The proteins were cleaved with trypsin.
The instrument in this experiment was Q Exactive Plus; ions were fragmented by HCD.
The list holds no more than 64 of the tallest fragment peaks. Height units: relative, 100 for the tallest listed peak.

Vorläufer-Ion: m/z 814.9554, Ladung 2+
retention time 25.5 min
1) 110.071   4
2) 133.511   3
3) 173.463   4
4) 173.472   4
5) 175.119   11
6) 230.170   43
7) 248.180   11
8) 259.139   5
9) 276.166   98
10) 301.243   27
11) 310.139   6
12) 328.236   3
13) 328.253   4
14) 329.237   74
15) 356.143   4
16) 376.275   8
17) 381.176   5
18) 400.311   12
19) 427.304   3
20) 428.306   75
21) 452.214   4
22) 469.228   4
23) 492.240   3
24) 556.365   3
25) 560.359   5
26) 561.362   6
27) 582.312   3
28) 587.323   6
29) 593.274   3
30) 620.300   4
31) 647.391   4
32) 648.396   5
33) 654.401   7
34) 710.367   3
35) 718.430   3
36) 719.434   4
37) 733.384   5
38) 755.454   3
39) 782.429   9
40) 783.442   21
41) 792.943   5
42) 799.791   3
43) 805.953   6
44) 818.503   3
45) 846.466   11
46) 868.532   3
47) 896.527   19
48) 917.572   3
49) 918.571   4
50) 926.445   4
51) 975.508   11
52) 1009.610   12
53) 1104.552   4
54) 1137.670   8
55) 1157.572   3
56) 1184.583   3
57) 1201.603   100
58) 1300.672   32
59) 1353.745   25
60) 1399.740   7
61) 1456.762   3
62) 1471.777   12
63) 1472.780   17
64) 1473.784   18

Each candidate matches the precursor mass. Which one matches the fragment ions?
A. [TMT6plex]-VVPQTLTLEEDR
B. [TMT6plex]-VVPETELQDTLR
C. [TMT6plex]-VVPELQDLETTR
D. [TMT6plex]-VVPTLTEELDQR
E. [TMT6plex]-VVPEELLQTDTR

E fits best. Totals of matched b and y ions: 6 for A, 9 for B, 10 for C, 6 for D and 18 for E.

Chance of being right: 99%
Ions assigned: y(1) at 175.12 | tag ion at 230.17 | y(2)-NH3 at 259.14 | y(2) at 276.17 | a(1) at 301.24 | b(1) at 329.24 | internal PEE at 356.14 | a(2) at 400.31 | b(2) at 428.31 | internal PEEL at 469.23 | y(4) at 492.24 | internal PEELL at 582.31 | y(5) at 620.30 | b(4) at 654.40 | internal PEELLQ at 710.37 | y(6) at 733.38 | b(5) at 783.44 | p-H2O++ at 805.95 | y(7) at 846.47 | a(6) at 868.53 | b(6) at 896.53 | y(8) at 975.51 | b(7) at 1009.61 | y(9) at 1104.55 | b(8) at 1137.67 | y(10)-NH3 at 1184.58 | y(10) at 1201.60 | y(11) at 1300.67 | b(10) at 1353.75